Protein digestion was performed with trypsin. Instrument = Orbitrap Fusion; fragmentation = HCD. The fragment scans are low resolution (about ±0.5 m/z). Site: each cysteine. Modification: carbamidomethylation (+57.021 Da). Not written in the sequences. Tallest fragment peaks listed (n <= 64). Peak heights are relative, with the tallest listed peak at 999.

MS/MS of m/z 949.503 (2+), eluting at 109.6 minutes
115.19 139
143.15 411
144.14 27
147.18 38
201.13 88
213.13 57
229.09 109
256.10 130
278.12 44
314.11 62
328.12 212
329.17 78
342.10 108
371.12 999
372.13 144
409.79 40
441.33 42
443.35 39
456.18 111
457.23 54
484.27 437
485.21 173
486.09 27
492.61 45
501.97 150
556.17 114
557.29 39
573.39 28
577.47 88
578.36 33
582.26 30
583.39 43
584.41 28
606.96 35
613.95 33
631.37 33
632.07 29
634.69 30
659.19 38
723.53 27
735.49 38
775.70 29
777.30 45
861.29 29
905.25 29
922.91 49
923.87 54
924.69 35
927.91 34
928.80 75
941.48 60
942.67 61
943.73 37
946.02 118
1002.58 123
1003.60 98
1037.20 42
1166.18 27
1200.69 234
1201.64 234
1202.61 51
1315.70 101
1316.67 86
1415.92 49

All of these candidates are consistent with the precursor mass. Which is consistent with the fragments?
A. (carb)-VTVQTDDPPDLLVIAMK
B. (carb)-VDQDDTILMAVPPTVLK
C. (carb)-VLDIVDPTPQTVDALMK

C: (carb)-VLDIVDPTPQTVDALMK.

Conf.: 90%
Assigned peaks:
147.18 → y1
278.12 → y2
577.47 → y5
1002.58 → y9
501.97 → y9++
1200.69 → y11
1315.70 → y12
143.15 → b1
256.10 → b2
371.12 → b3
484.27 → b4
583.39 → b5
115.19 → a1
456.18 → a4
372.13 → b3 isotope
485.21 → b4 isotope
578.36 → y5 isotope
1003.60 → y9 isotope
1316.67 → y12 isotope